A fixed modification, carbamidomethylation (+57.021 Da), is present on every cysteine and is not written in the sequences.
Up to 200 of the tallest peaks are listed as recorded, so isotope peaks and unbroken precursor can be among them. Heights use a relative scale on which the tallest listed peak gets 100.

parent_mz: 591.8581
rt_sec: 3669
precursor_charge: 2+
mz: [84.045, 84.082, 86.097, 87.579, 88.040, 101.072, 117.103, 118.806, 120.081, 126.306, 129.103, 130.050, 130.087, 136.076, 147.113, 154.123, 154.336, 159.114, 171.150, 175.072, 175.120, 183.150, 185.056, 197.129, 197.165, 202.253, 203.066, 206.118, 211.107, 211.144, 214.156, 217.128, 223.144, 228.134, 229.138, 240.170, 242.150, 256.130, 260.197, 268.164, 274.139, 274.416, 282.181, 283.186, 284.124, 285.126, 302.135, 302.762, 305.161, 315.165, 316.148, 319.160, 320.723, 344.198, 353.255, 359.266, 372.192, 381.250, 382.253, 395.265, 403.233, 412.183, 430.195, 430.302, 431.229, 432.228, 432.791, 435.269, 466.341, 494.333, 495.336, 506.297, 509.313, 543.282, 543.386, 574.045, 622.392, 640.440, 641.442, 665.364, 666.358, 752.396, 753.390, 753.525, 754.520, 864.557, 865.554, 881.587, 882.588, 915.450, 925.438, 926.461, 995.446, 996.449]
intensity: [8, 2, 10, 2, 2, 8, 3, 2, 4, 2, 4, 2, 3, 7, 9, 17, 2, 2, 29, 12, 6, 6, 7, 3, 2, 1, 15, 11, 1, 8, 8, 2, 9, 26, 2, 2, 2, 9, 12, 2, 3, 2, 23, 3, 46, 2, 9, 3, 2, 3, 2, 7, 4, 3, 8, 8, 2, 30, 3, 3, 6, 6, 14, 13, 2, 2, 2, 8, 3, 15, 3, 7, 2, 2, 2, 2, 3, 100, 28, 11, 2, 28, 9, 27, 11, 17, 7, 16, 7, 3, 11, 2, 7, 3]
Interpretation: DSVQIPIAVLK (0.99)
Mods: none | Chemical formula: C54H95N13O16 | Calculated monoisotopic mass: 1181.7020 Da | Matched intensity: 66% | Protein match: Nucleoplasmin-like protein (Nlp, Q27415) | Protein positions: 58-68 | Taxon: Drosophila melanogaster | Stretches of unproven order: D1-S2
Interpreted peaks: y1+ (147.113), y2+ (260.197), y3+ (359.266), y4+ (430.302), y5+ (543.386), y6+ (640.440), y6++ (320.723), y7+ (753.525), y8+ (881.587), b2+ (203.066), b3+ (302.135), b4+ (430.195), b5+ (543.282), y1-H2O+ (129.103), y1-NH3+ (130.087), y8-NH3+ (864.557), b2-H2O+ (185.056), b3-H2O+ (284.124), b4-H2O+ (412.183), a1+ (88.040), a2+ (175.072), a3+ (274.139), int IP-CO (183.150), int IP (211.144), int QI-CO (214.156), int VQ (228.134), int QI (242.150), int PIA (282.181), int SVQ (315.165), int PIAV (381.250), int IPIA (395.265), int PIAVL (494.333), Imm-Q-NH3 (84.045), Imm-K-NH3 (84.082), Imm-L/I (86.097), Imm-Q (101.072), int VQ isotope (229.138), int PIA isotope (283.186), b3-H2O+ isotope (285.126), int PIAV isotope (382.253), int PIAVL isotope (495.336), y6+ isotope (641.442), y8-NH3+ isotope (865.554), y8+ isotope (882.588)

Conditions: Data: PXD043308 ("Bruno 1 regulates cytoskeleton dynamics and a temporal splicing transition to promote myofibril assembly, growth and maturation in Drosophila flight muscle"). The sample was prepared from Drosophila melanogaster. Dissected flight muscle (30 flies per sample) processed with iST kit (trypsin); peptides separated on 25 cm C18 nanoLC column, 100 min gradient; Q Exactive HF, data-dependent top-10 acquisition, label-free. The sample: material: flight muscle. The protease here was trypsin. These are HCD spectra acquired on Q Exactive HF.